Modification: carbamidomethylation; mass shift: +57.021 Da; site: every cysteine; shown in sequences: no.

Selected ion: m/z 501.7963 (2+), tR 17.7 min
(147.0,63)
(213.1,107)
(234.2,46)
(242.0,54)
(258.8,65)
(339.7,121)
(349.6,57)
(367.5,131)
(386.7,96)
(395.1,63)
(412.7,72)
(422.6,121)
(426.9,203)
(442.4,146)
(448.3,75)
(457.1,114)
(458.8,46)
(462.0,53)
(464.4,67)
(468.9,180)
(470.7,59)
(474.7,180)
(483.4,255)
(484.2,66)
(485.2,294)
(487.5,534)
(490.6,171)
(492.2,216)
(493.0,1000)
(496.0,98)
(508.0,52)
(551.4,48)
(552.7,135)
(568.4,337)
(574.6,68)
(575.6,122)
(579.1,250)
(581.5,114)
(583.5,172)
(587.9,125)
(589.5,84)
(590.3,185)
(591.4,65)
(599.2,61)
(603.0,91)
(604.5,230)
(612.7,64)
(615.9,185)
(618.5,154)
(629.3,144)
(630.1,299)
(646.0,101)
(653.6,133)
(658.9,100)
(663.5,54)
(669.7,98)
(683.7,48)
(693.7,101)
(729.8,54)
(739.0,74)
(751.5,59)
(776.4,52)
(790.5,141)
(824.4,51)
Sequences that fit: {"VLTVPTGTKS": "90%"}
Modifications: none
Elemental formula: C44H79N11O15
Theoretical neutral mass: 1001.5757 Da
Backbone bonds with an ion: 3 of 9
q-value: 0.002
Source protein: Extracellular protein, membrane-anchored (lp_1357, F9UNC2)
Protein positions: 103-112
Species: Lactiplantibacillus plantarum
Residues the ladder does not order: V1-L2, T3-V4, P5-T8, K9-S10
Annotated peaks: 213.1 [b2] | 234.2 [y2] | 493.0 [precursor-H2O^2] | 590.3 [y6] | 591.4 [y6 M+1] | 751.5 [b8-H2O] | 790.5 [y8]

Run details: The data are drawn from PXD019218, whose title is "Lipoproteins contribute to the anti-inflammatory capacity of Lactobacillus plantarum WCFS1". The specimen is from Lactiplantibacillus plantarum WCFS1. Recorded for this sample: strain: WCFS1; material: culture supernatant proteins; medium: chemically defined medium; extract: TCA precipitation, SDS-PAGE gel slices; genotype: lgt deletion mutant; fraction: gel slice 5. The proteins had been digested by trypsin. Instrument used: LTQ Orbitrap. Fragmentation used: CID. Fragment tolerance: 0.5 m/z.